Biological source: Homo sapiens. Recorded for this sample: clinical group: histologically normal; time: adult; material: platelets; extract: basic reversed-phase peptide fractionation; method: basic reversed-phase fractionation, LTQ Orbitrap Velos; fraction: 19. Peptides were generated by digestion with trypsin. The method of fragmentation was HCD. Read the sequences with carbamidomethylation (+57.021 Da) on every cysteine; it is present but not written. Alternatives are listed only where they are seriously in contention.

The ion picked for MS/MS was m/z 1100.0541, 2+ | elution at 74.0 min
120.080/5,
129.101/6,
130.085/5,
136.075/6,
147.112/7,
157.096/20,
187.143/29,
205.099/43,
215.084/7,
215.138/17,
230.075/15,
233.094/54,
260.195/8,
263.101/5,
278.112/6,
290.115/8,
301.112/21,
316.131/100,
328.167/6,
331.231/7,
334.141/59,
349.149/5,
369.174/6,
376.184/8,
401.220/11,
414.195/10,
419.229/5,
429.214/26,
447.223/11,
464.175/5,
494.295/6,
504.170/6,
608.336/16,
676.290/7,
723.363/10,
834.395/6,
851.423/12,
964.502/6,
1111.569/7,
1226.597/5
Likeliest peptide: TMTIINN[Deamidated]AIDFIQDNYALK
Conf.: 50%
Not ruled out: TMTIIN[Deamidated]NAIDFIQDNYALK, 45%
Same sequence; the site is what is uncertain.
Taxon: Homo sapiens; Neutral mass: 2198.094 Da
Interpreted peaks under the best match: [(147.112, "y1"), (260.195, "y2"), (331.231, "y3"), (494.295, "y4"), (608.336, "y5"), (723.363, "y6"), (851.423, "y7"), (964.502, "y8"), (1111.569, "y9"), (1226.597, "y10"), (233.094, "b2"), (334.141, "b3"), (447.223, "b4"), (129.101, "y1-H2O"), (130.085, "y1-NH3"), (834.395, "y7-NH3"), (215.084, "b2-H2O"), (316.131, "b3-H2O"), (429.214, "b4-H2O"), (205.099, "a2"), (419.229, "a4"), (187.143, "internal TI-CO"), (215.138, "internal TI"), (230.075, "internal NN[Deamidated]"), (263.101, "internal DF"), (278.112, "internal NY"), (301.112, "internal NN[Deamidated]A"), (349.149, "internal NYA"), (376.184, "internal IDF"), (414.195, "internal INN[Deamidated]A"), (464.175, "internal DNYA"), (120.080, "imm(F)"), (136.075, "imm(Y)")]